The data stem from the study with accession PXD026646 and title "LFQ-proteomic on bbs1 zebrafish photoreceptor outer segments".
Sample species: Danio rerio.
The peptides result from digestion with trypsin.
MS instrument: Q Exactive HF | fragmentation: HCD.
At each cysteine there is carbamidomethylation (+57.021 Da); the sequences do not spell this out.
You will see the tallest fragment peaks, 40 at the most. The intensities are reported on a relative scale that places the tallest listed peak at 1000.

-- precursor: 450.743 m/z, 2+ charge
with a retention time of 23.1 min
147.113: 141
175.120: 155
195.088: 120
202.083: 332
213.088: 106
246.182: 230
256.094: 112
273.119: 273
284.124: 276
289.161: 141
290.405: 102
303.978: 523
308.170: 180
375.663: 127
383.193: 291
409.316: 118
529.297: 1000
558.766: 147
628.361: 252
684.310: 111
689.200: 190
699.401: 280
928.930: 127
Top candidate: NSAVPADVK [99%]
Matched intensity: 60%
Bond coverage: 5 of 8
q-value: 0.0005
Protein match: Uncharacterized protein isoform X1 (LOC100004582, A0AC58HZZ5)
Protein positions: 170-178
Precursor neutral mass: 899.471 Da
Residues whose order the peaks leave open: N1-S2, P5-D7
Peak identities: 147.113 (y1); 202.083 (b2); 246.182 (y2); 256.094 (b3-NH3); 273.119 (b3); 284.124 (int(PAD)); 383.193 (int(VPAD)); 529.297 (y5); 628.361 (y6); 699.401 (y7)